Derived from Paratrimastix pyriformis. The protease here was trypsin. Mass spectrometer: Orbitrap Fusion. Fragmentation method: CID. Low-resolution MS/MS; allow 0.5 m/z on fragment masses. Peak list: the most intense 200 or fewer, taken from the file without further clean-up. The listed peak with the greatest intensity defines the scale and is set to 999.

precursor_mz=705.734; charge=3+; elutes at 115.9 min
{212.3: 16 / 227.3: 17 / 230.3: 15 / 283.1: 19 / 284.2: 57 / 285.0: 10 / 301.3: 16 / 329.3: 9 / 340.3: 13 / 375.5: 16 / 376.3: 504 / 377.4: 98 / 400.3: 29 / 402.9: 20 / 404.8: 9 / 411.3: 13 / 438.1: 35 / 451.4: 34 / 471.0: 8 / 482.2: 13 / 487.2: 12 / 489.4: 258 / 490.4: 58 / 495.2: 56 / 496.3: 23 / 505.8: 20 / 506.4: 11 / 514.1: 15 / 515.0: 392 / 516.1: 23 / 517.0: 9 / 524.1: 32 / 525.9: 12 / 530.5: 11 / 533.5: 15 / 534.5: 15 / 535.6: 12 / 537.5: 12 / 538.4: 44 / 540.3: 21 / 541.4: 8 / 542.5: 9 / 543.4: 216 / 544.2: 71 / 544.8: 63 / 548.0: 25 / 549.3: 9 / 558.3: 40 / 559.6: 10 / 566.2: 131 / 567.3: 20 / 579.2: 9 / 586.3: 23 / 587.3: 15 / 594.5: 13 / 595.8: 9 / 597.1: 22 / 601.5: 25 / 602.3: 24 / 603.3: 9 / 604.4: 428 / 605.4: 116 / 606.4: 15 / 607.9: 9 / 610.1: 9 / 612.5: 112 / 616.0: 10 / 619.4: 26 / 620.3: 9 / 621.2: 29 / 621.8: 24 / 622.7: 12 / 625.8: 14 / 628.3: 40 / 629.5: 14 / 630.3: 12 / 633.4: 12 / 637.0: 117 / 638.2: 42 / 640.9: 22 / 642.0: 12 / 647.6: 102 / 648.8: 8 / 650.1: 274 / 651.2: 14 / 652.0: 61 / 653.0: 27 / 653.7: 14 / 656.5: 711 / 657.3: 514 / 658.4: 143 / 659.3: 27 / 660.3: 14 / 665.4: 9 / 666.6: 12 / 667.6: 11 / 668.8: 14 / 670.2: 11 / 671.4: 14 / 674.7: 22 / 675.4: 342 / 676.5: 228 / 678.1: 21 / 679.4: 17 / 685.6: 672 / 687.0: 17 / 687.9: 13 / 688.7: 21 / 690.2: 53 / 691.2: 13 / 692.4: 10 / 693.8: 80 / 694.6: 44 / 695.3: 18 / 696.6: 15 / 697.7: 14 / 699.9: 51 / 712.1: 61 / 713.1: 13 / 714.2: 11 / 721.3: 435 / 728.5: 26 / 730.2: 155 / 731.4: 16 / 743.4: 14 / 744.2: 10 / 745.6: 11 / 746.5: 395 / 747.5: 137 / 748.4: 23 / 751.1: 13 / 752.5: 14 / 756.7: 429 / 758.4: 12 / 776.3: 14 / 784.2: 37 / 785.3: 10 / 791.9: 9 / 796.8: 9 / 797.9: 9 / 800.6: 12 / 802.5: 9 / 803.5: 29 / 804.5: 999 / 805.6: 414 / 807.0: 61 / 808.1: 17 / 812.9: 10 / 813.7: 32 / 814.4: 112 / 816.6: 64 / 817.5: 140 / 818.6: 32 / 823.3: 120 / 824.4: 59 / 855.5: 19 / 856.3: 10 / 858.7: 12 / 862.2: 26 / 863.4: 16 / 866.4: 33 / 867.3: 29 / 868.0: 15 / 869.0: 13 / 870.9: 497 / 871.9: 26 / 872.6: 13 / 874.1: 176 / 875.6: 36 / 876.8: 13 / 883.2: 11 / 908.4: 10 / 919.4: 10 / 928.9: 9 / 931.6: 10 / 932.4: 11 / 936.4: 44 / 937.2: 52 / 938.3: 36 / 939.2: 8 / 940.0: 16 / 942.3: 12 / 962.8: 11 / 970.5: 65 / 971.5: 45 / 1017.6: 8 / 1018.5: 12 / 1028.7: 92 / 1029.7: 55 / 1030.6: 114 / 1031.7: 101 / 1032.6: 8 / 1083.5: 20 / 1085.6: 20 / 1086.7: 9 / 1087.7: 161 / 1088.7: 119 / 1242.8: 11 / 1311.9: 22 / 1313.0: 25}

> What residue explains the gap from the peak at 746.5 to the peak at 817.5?
Gap of 71.0 observed, consistent with residue mass 71.0 for alanine (A).

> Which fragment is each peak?
y1 (376.3), y2 (489.4), y3 (604.4), y4 (675.4), y5 (746.5), y6 (817.5), y9 (1028.7), y9 2+ (515.0), y10 2+ (543.4), y12 2+ (656.5), y13 2+ (730.2), b2 (400.3), b4 (558.3), b6 (804.5), b8 (1030.6), b9 (1087.7), b12 2+ (650.1), b13 2+ (685.6), b14 2+ (721.3), b15 2+ (756.7), b16 2+ (814.4), b17 2+ (870.9), y5-H2O (728.5), b4-H2O (540.3), b11-H2O 2+ (612.5), y1 isotope (377.4), y2 isotope (490.4), b4-H2O isotope (541.4), y3 isotope (605.4), y5 isotope (747.5), b6 isotope (805.6), y6 isotope (818.6), y9 isotope (1029.7), b9 isotope (1088.7)

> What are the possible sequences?
(+229.16)-AVSAVFPEGPGGAAADLK(+229.16)
Probability correct: 99%